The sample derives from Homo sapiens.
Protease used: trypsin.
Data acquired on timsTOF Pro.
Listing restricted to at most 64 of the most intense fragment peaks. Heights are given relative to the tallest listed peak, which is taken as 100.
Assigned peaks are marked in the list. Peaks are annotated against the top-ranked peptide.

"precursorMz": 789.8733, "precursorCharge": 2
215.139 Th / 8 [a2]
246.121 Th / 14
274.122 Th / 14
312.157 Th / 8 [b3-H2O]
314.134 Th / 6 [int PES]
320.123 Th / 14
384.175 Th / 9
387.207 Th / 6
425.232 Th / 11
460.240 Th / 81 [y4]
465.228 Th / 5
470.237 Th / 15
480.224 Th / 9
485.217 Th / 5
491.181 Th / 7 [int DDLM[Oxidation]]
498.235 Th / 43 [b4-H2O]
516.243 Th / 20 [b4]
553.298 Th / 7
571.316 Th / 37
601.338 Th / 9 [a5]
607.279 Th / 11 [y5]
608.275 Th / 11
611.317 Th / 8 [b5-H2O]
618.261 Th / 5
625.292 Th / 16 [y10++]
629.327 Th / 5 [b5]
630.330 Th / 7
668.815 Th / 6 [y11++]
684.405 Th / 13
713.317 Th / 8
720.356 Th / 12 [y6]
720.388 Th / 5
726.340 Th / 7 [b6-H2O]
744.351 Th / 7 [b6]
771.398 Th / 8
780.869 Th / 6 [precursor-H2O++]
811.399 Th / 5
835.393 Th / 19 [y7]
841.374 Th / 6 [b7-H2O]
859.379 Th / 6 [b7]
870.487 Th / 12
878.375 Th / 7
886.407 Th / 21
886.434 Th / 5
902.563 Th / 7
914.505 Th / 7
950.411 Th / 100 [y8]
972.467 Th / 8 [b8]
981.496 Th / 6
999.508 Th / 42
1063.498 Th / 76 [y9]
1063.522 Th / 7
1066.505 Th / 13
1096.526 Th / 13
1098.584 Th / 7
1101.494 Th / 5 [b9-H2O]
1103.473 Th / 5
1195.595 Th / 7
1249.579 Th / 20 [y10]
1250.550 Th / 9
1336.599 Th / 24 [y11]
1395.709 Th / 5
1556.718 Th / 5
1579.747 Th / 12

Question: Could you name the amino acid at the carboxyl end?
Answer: That is lysine (K).

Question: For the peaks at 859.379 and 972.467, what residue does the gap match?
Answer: The observed gap, 113.088, agrees with the residue mass of leucine or isoleucine (L/I), 113.084.

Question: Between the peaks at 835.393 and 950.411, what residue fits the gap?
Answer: The interval measures 115.018 and matches aspartate (D), residue mass 115.027.

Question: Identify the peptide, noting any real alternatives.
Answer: ELSWLDDLM[Oxidation]PESK
ID confidence: 0.99
Other contenders: none in contention